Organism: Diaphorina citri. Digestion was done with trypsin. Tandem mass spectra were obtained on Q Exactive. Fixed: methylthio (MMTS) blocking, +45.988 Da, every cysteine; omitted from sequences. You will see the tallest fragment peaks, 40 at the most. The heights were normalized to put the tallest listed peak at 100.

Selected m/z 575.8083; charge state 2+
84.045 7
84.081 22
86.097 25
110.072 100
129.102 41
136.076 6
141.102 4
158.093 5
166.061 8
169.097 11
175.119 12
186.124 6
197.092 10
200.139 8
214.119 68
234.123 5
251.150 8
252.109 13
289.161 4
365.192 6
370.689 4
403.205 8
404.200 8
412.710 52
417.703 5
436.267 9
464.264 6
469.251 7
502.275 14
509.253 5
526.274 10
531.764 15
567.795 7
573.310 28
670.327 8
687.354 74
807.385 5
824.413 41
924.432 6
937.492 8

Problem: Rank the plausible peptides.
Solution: VNIHNAVNNR
Assignment confidence: 0.99

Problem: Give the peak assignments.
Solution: 175.119: y1 | 289.161: y2 | 403.205: y3 | 502.275: y4 | 573.310: y5 | 687.354: y6 | 824.413: y7 | 412.710: y7 2+ | 937.492: y8 | 469.251: y8 2+ | 526.274: y9 2+ | 214.119: b2 | 464.264: b4 | 158.093: y1-NH3 | 670.327: y6-NH3 | 807.385: y7-NH3 | 404.200: y7-NH3 2+ | 197.092: b2-NH3 | 186.124: a2 | 436.267: a4 | 251.150: int(IH) | 252.109: int(HN) | 365.192: int(NIH) | 86.097: imm. L/I | 110.072: imm. H

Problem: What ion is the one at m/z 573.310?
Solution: m/z 573.310 corresponds to y5, i.e. the last 5 residues (AVNNR), charge 1+.